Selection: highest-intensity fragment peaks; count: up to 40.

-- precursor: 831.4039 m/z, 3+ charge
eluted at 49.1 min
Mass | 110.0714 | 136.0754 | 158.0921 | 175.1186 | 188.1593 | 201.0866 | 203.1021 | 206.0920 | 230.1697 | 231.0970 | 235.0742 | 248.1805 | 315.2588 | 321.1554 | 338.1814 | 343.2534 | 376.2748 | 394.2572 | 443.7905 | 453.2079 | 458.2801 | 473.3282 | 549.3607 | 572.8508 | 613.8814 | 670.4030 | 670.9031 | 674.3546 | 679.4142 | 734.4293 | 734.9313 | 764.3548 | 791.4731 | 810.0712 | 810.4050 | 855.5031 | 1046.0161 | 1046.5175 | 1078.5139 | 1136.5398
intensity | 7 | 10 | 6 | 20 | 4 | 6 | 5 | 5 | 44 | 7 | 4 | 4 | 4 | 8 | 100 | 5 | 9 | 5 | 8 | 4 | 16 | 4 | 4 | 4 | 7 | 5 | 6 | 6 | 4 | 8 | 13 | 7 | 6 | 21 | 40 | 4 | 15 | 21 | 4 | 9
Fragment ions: 175.1186 is y1 +R; 338.1814 is y2 +Y; 453.2079 is y3 +D; 343.2534 is b1 +[TMT6plex]-L; 458.2801 is b2 +D; 674.3546 is b4 +SE; 572.8508 is b6(2+) +LK[TMT6plex]; 158.0921 is y1-NH3; 321.1554 is y2-NH3; 764.3548 is y6-CH4SO; 315.2588 is a1; 810.0712 is parent-CH4SO(3+); 136.0754 is imm. Y; 230.1697 is whole tag; 810.4050 is parent-CH4SO(3+) iso1
Interpretation: [TMT6plex]-LDSELK[TMT6plex]NM[Dioxidation]QDM[Oxidation]VEDYR (tentative, 40%)

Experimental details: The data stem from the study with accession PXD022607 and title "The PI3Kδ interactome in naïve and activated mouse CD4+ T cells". Biological source: Mus musculus. Recorded for this sample: material: CD4+ T cell blasts; extract: streptavidin affinity purification; mixed: p110δ-AviTag vs control pull-down, unstimulated vs TCR-stimulated. The protease here was trypsin. Note that the data were acquired on Q Exactive Plus with HCD fragmentation.